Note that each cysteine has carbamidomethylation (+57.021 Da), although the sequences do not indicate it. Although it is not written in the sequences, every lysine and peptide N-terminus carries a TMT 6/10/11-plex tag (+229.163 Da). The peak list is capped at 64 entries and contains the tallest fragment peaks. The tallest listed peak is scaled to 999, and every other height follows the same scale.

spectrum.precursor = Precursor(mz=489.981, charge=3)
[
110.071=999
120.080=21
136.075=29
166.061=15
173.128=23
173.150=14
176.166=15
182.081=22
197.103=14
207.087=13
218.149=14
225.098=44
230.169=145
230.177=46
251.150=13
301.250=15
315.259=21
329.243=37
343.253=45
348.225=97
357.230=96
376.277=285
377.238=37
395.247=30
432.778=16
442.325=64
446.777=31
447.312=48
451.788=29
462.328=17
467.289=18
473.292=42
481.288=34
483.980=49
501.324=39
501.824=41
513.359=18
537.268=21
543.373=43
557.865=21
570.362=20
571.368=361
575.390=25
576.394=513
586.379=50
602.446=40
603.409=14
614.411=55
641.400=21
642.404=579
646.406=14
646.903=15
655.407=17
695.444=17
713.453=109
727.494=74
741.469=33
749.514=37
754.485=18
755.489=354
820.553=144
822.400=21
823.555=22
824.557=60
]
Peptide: VLEALHSIK
Reliability: 99%
Next best: none found
Modifications: only the fixed ones | Molecular formula: C62[13C]8H120N14[15N]2O17 | Matched intensity: 77% | Cleavages seen: 7 of 8 | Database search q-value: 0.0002 | From protein: Carbonic anhydrase 2 (Ca2, P00920) | Protein positions: 159-167 | Taxon: Mus musculus | Measured neutral mass: 1466.921 Da | Residues the ladder does not order: S7-I8
Interpreted peaks: {"110.07": "H immonium", "197.10": "internal-HS-CO", "207.09": "internal-HS-H2O", "225.10": "internal-HS", "230.17": "intact tag", "251.15": "internal-LH", "329.24": "b1", "348.23": "y4-H2O^2", "357.23": "y4^2", "376.28": "y1", "442.33": "b2", "446.78": "b6^2", "481.29": "b7-H2O^2", "483.98": "precursor-H2O^3", "543.37": "a3", "571.37": "b3", "576.39": "y3", "614.41": "a4", "642.40": "b4", "695.44": "y4-H2O", "713.45": "y4", "727.49": "a5", "755.49": "b5"}

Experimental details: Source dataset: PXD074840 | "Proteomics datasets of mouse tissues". The analysed material came from Mus musculus. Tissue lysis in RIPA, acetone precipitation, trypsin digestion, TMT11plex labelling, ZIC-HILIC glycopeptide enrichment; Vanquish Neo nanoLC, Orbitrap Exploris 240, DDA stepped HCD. The sample: strain: C57BL/6N; sex: male and female mixed in TMT set. Protein cleavage by trypsin. Spectra from Orbitrap Exploris 240, fragmentation method HCD.